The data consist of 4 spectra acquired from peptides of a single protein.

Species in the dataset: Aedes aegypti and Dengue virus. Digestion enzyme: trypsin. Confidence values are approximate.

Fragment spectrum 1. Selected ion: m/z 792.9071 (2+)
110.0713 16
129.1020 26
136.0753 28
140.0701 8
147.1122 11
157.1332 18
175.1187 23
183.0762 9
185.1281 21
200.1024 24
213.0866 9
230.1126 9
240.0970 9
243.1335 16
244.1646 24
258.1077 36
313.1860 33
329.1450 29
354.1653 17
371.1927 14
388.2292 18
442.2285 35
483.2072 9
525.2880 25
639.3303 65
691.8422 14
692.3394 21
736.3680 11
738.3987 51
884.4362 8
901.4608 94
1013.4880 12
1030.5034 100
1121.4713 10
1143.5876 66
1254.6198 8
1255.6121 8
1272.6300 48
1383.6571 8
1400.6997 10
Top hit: IAQELEYVNHNVR
P(correct): 0.99
Ion assignments: 175.1187 is y(1)+, 388.2292 is y(3)+, 525.2880 is y(4)+, 639.3303 is y(5)+, 738.3987 is y(6)+, 901.4608 is y(7)+, 1030.5034 is y(8)+, 1143.5876 is y(9)+, 1272.6300 is y(10)+, 1400.6997 is y(11)+, 736.3680 is y(12)++, 185.1281 is b(2)+, 313.1860 is b(3)+, 442.2285 is b(4)+, 884.4362 is y(7)-NH3+, 1254.6198 is y(10)-H2O+, 1255.6121 is y(10)-NH3+, 1383.6571 is y(11)-NH3+, 691.8422 is y(11)-H2O++, 692.3394 is y(11)-NH3++, 157.1332 is a(2)+, 200.1024 is int AQ, 230.1126 is int QE-CO, 240.0970 is int QE-H2O, 243.1335 is int EL, 258.1077 is int QE, 329.1450 is int AQE, 371.1927 is int QEL, 110.0713 is Imm-H, 136.0753 is Imm-Y

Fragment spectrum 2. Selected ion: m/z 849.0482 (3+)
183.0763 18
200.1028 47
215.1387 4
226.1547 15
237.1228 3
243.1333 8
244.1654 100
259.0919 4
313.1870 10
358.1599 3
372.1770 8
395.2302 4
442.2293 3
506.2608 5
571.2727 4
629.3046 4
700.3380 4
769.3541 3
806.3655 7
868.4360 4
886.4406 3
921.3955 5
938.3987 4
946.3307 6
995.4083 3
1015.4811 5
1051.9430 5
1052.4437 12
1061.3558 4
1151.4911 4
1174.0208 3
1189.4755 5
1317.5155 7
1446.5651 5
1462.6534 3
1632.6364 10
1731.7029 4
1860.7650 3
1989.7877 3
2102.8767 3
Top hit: AQLEEVWEKQDHMDGQDFDPK
P(correct): 0.99
Ion assignments: 244.1654 is y(2)+, 506.2608 is y(4)+, 806.3655 is y(7)+, 921.3955 is y(8)+, 1052.4437 is y(9)+, 938.3987 is y(15)++, 200.1028 is b(2)+, 313.1870 is b(3)+, 442.2293 is b(4)+, 571.2727 is b(5)+, 1151.4911 is b(19)++, 226.1547 is y(2)-H2O+, 183.0763 is b(2)-NH3+, 215.1387 is int LE-CO, 243.1333 is int LE, 259.0919 is int EE, 358.1599 is int EEV, 372.1770 is int LEE

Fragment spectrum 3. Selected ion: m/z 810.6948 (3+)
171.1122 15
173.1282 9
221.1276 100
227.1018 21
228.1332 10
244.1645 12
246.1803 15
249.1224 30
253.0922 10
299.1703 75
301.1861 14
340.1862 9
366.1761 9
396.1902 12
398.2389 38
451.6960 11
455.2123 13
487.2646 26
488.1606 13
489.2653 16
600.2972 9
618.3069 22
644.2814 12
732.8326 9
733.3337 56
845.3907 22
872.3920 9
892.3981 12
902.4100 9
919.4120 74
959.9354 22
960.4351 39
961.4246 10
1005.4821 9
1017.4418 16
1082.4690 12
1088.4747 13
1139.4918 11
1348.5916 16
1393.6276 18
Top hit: TFFMLHDIDGNGYWDENEVK
P(correct): 0.99
Ion assignments: 246.1803 is y(2)+, 489.2653 is y(4)+, 618.3069 is y(5)+, 733.3337 is y(6)+, 919.4120 is y(7)+, 1082.4690 is y(8)+, 1139.4918 is y(9)+, 249.1224 is b(2)+, 396.1902 is b(3)+, 892.3981 is b(7)+, 1005.4821 is b(8)+, 1348.5916 is b(12)+, 600.2972 is y(5)-H2O+, 451.6960 is y(7)-NH3++, 221.1276 is a(2)+, 253.0922 is int HD, 366.1761 is int LHD, 488.1606 is int DENE

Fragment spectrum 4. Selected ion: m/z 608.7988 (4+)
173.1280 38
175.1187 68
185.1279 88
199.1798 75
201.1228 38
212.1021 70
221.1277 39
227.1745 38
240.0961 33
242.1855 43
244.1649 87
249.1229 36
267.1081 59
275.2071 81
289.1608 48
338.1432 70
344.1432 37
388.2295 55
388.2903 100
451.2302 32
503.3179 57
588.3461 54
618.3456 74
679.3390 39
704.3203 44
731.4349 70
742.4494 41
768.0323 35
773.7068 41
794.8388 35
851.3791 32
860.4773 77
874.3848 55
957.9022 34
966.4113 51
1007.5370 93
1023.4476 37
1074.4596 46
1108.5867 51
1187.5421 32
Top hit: IAEHLDHENQHTFEIDDLKK
P(correct): 0.99
Ion assignments: 275.2071 is y(2)+, 388.2903 is y(3)+, 503.3179 is y(4)+, 618.3456 is y(5)+, 731.4349 is y(6)+, 860.4773 is y(7)+, 1007.5370 is y(8)+, 1108.5867 is y(9)+, 773.7068 is y(19)+++, 185.1279 is b(2)+, 451.2302 is b(4)+, 679.3390 is b(6)+, 1187.5421 is b(10)+, 851.3791 is b(14)++, 704.3203 is b(12)-H2O++, 221.1277 is int TF-CO, 242.1855 is int LK, 249.1229 is int TF, 267.1081 is int EH, 338.1432 is int AEH, 344.1432 is int IDD

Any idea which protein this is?
AAEL001275-PA (AaeL_AAEL001275, A0A1S4EYE8, Aedes aegypti).

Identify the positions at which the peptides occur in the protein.
IAQELEYVNHNVR (91-103), IAEHLDHENQHTFEIDDLKK (138-157), AQLEEVWEKQDHMDGQDFDPK (227-247), TFFMLHDIDGNGYWDENEVK (248-267).

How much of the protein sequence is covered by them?
A total of 74 of 592 residues (12%).